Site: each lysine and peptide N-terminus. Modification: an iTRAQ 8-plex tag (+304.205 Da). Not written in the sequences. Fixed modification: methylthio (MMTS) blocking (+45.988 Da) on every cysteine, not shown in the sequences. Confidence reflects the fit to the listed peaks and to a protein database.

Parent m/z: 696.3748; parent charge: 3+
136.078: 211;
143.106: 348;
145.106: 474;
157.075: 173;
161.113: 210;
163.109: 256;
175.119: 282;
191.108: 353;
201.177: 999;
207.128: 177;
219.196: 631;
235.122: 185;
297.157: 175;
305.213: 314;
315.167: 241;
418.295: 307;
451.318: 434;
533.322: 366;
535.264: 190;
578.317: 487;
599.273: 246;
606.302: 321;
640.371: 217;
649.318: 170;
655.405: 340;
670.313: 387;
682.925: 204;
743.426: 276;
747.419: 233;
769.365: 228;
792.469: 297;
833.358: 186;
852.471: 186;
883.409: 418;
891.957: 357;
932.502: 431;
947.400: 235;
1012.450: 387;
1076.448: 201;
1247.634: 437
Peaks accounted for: cleaved tag (305.213) | b1 (418.295) | y1 (451.318) | b2 (533.322) | y7^2 (578.317) | y3 (655.405) | b4 (747.419) | y4 (792.469) | b6 (932.502)
Proposed peptide: IN(+0.98)VDGQPHEHGFK
Estimated confidence: 99%
Runners-up: none
Formula: C79[13C]14H143N25[15N]2O27; Monoisotopic mass: 2086.1057 Da; Explained intensity: 26%; Bond coverage: 7 of 12

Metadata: Organisms in this study: Lupinus albus and Lupinus mutabilis. Sample details: material: embryonic axes; time: 96 h in vitro culture; medium: Heller medium. Enzyme used for proteolysis: trypsin. The peptides were measured on Q Exactive.